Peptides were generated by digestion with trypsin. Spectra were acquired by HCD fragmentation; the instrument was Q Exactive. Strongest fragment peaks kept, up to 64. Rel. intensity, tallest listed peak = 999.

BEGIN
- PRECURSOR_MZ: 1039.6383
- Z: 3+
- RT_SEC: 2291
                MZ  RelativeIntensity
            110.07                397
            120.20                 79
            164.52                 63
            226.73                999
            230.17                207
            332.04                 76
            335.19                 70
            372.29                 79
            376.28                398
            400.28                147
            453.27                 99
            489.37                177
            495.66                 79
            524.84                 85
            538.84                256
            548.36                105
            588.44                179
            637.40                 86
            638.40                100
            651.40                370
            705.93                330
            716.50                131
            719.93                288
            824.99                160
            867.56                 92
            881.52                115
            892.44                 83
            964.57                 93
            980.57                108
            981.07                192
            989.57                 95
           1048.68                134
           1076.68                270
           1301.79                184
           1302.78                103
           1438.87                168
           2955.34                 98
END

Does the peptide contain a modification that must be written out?
Yes. Modification entry: a TMT 6/10/11-plex tag on the N-terminus, a TMT 6/10/11-plex tag on K1 and a TMT 6/10/11-plex tag on K21.

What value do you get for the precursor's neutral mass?
3115.893 Da, found by subtracting 1.00728 from the m/z and multiplying the difference by 3.

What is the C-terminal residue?
K, lysine.

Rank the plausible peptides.
1. (tmt)-K(tmt)DFNLPQHPLIESVPNLQVIK(tmt) 99%

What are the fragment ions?
376.28 y1, 489.37 y2, 588.44 y3, 716.50 y4, 1076.68 b5, 538.84 b5++, 1301.79 b7, 651.40 b7++, 1438.87 b8, 719.93 b8++, 824.99 b10++, 881.52 b11++, 989.57 b13++, 980.57 b13-H2O++, 981.07 b13-NH3++, 1048.68 a5, 453.27 int(PLIE), 110.07 immonium H, 230.17 intact tag, 1302.78 b7 iso1

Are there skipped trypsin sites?
n = 1; after K1.